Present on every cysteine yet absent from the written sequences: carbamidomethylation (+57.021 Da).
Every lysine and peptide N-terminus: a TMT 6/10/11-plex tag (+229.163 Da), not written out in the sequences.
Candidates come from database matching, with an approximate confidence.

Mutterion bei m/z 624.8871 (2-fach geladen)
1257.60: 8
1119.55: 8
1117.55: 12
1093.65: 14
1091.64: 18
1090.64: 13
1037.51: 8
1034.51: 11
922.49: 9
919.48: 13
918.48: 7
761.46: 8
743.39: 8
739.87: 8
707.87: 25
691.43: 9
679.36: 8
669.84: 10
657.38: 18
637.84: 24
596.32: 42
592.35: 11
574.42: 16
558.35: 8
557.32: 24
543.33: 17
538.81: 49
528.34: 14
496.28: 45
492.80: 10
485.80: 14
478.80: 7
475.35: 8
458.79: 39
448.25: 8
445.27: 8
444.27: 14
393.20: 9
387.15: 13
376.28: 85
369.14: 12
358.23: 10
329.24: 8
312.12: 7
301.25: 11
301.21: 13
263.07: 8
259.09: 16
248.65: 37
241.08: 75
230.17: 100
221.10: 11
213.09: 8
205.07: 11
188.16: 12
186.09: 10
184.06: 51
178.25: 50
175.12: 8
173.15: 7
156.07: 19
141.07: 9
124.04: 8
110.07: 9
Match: QSLVSEK (0.90)
Theoretical neutral mass: 1247.7491 Da
Share of listed intensity explained: 19%
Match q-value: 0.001
Protein's organism: Desulfitobacterium hafniense
Stretches of unproven order: S5-E6
Marked peaks: 376.28 [y_1], 592.35 [y_3], 691.43 [y_4], 358.23 [b_1], 445.27 [b_2], 558.35 [b_3], 230.17 [tag ion]

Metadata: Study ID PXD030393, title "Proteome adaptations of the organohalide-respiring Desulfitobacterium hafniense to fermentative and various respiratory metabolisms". The sample under study is from Desulfitobacterium hafniense DCB-2. Protease: trypsin. Spectra were acquired by HCD fragmentation; the instrument was Orbitrap Fusion Lumos.